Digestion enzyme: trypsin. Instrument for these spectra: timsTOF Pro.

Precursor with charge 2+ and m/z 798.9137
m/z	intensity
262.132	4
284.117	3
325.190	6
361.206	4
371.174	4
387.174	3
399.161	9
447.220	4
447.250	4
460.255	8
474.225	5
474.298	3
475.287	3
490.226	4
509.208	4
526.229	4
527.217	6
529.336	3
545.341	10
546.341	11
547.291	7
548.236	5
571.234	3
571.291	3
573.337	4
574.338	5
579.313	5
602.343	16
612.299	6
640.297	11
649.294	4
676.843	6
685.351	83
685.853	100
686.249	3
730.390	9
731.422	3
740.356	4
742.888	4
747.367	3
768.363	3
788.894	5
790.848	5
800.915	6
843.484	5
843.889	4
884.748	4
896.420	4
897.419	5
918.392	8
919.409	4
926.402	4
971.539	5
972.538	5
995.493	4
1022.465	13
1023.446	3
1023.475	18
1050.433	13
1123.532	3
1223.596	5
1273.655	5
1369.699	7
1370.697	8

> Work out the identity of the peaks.
262.132 y2 | 361.206 y3 | 602.343 y5 | 730.390 y6 | 843.484 y7 | 971.539 y8 | 579.313 y9^2 | 1369.699 y11 | 685.351 y11^2 | 325.190 b3 | 995.493 b8 | 1123.532 b9 | 676.843 y11-NH3^2 | 399.161 internal PDW | 527.217 internal PDWQ | 640.297 internal PDWQL | 768.363 internal PDWQLQ | 685.853 y11^2 M+1 | 972.538 y8 M+1 | 1370.697 y11 M+1

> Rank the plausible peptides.
NLPDWQLQQLVDK, probability 0.99

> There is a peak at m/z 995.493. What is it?
The peak at m/z 995.493 comes from b8, that is, the first 8 residues (NLPDWQLQ), charge 1+.

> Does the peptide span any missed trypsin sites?
Zero.

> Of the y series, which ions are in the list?
y2, y3, y5, y6, y7, y8, y9 and y11.